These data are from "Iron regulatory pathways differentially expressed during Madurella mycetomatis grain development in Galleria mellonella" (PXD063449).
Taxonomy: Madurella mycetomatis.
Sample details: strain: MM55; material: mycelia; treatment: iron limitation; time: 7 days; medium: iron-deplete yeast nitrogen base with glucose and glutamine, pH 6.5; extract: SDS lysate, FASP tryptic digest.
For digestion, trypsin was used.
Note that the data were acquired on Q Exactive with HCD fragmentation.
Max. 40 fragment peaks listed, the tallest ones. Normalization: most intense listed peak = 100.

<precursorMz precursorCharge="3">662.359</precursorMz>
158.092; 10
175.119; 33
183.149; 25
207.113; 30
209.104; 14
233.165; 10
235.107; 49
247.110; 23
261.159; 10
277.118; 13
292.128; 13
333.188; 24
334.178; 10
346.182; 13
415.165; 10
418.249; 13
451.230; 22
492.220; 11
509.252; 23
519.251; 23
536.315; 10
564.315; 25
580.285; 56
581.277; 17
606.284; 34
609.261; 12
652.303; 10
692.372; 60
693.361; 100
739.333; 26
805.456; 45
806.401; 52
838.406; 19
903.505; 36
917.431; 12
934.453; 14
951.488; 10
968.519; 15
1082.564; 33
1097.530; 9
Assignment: ALEHLQIYNPILAYGNR, probability 99%
Mods: none | Calculated monoisotopic mass: 1984.0530 Da | Explained intensity: 53% | Source protein: Methylenetetrahydrofolate dehydrogenase [NAD(+)] (MMYC01_209382, A0A175VQ60) | Taxon: Madurella mycetomatis | Observed mass: 1984.055 Da | Order not shown by the fragments: A1-H4, P10-I11, G15-N16
Fragment assignments:
ion	m/z
y1	175.119
y3	346.182
y4	509.252
y5	580.285
y6	693.361
y8	903.505
b4	451.230
b5	564.315
b6	692.372
b7	805.456
b8	968.519
b9	1082.564
y1-NH3	158.092
y4-NH3	492.220
b8-NH3	951.488
a5	536.315
int(AYG)	292.128
Likely also present: YAVYDFEYQLSSGEGTR/3 at m/z 662.30, with b2 235.107, y3 333.188, b3 334.178, y5 519.251, y6 606.284, y8 806.401, y9 934.453, y10 1097.530